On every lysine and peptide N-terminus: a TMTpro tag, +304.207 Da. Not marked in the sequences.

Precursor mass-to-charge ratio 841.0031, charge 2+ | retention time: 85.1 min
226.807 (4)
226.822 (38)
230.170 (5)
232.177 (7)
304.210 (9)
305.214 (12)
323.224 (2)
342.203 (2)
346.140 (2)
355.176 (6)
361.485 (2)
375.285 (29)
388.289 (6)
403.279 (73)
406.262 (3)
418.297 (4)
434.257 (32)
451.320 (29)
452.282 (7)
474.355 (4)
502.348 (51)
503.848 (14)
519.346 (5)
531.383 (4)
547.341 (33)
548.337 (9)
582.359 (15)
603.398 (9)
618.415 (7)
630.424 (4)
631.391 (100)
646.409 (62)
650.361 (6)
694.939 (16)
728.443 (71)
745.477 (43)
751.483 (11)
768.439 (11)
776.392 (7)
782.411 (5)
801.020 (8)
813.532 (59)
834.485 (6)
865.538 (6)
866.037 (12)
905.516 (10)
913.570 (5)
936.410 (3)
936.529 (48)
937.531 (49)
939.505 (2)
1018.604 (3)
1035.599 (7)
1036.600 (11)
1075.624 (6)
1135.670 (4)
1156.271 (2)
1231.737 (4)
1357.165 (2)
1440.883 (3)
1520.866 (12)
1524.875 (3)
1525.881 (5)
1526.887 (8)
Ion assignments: 451.320 is y1 +K; 582.359 is y2 +M; 768.439 is y3 +W; 936.529 is y5 +PA; 1035.599 is y6 +V; 434.257 is b1 +E; 547.341 is b2 +L; 646.409 is b3 +V; 745.477 is b4 +V; 913.570 is b6 +PA; 406.262 is a1; 519.346 is a2; 618.415 is a3; 355.176 is PAW internal; 305.214 is intact tag; 937.531 is y5 iso1
Best candidate: ELVVPAWMK
Confidence: firm, 99%
Modifications: only the fixed ones | Theoretical neutral mass: 1679.9930 Da | Precursor mass error: -0.8 ppm | Share of listed intensity explained: 35% | Bond coverage: 7 of 8 | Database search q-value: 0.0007 | Protein match: Fumarylacetoacetase-like C-terminal domain-containing protein (Bd1253, Q6MNK0) | Residues: 43-51 | Observed mass: 1679.992 Da | Stretches of unproven order: P5-A6

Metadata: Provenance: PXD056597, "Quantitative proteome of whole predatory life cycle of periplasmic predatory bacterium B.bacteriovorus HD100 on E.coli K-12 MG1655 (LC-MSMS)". The origin of the sample is Bdellovibrio bacteriovorus HD100. Recorded for this sample: strain: HD100 and K-12 MG1655; material: cell pellet; genotype: wild type; medium: Ca/HEPES buffer. The peptides result from digestion with trypsin. MS used: Orbitrap Fusion Lumos.